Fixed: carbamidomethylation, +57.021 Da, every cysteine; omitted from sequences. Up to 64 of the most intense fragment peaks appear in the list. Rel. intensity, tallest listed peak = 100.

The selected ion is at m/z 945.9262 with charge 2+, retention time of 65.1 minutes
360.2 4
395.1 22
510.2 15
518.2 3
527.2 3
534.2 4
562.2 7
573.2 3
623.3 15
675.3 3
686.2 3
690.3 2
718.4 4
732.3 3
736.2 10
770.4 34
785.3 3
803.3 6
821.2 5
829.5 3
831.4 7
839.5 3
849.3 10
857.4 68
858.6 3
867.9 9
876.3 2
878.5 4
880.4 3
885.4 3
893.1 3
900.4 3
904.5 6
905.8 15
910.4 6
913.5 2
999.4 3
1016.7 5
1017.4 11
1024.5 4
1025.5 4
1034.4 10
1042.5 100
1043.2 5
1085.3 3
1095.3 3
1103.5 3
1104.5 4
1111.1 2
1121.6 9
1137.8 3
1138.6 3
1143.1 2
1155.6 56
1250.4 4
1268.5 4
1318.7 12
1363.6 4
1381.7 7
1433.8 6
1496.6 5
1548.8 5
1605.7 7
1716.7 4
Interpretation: GVEGS(+27.99)DYINASFIDGYR (toss-up, 45%) or GVEGS(+27.99)DYINASFLDGYR (toss-up, 45%)
These differ only by I and L, which have the same mass.
Observed mass: 1889.838 Da
Peak assignments, taking the likeliest candidate: 1042.5 -> y9+, 857.4 -> y7+, 1155.6 -> y10+, 770.4 -> y6+, 395.1 -> y3+, 623.3 -> y5+, 510.2 -> y4+, 1318.7 -> y11+, 1017.4 -> b10-NH3+, 849.3 -> b8+, 1034.4 -> b10+, 736.2 -> b7+, 867.9 -> y15++, 1121.6 -> b11+, 1605.7 -> y14+, 831.4 -> b8-H2O+, 1381.7 -> b13+, 910.4 -> y8-H2O+, 803.3 -> y14++, 1433.8 -> y12+, 1496.6 -> b14+, 1548.8 -> y13+, 1268.5 -> b12+, 1716.7 -> b16+, 1363.6 -> b13-H2O+, 718.4 -> b7-H2O+, 1025.5 -> y9-NH3+, 1104.5 -> b11-NH3+, 1024.5 -> y9-H2O+, 1138.6 -> y10-NH3+, 839.5 -> y7-H2O+, 1103.5 -> b11-H2O+, 858.6 -> y7+ 13C, 573.2 -> b6+

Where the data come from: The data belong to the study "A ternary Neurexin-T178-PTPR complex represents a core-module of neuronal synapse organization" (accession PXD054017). The study covers Mus musculus and Rattus norvegicus. Sample conditions: material: brain membrane fraction; treatment: affinity purification with anti-PTPRS; method: Orbitrap Elite, CID top10. The protein sample was treated with trypsin for digestion. The method of fragmentation was CID. Fragment m/z values are accurate only to about 0.5.